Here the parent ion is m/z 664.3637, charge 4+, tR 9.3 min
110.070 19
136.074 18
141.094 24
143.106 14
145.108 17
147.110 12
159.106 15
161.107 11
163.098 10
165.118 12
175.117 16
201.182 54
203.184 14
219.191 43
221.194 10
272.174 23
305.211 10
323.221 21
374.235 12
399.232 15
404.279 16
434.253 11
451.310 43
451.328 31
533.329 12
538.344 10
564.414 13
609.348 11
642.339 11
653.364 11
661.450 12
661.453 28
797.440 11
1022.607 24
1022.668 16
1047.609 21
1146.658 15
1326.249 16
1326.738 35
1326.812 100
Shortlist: {"[+304.2054]-VHQQIHVASQSEEDTPLK[+304.2054]": "90%"}
Modifications: an iTRAQ 8-plex tag on the N-terminus and an iTRAQ 8-plex tag on K18 | Error: -1.1 ppm | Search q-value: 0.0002 | Neutral mass: 2653.426 Da | Order not shown by the fragments: H2-Q4, I5-H6, S9-T15, P16-L17
What each peak is:
110.070 19 imm. H
136.074 18 ?
141.094 24 ?
143.106 14 ?
145.108 17 ?
147.110 12 ?
159.106 15 ?
161.107 11 ?
163.098 10 ?
165.118 12 ?
175.117 16 ?
201.182 54 ?
203.184 14 ?
219.191 43 ?
221.194 10 ?
272.174 23 ?
305.211 10 cleaved tag
323.221 21 ?
374.235 12 ?
399.232 15 b4++
404.279 16 b1
434.253 11 ?
451.310 43 y1
451.328 31 ?
533.329 12 ?
538.344 10 ?
564.414 13 ?
609.348 11 b8++
642.339 11 ?
653.364 11 ?
661.450 12 ?
661.453 28 y3
797.440 11 ?
1022.607 24 ?
1022.668 16 ?
1047.609 21 b6
1146.658 15 b7
1326.249 16 ?
1326.738 35 ?
1326.812 100 ?

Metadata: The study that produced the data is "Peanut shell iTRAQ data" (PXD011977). The biological source of the sample is Arachis hypogaea. Sample details: run type: fraction series; material: shell; extract: high-pH reversed-phase peptide fraction; itraq channels: mixed treatment conditions. For digestion, trypsin was used. Acquired on TripleTOF 5600.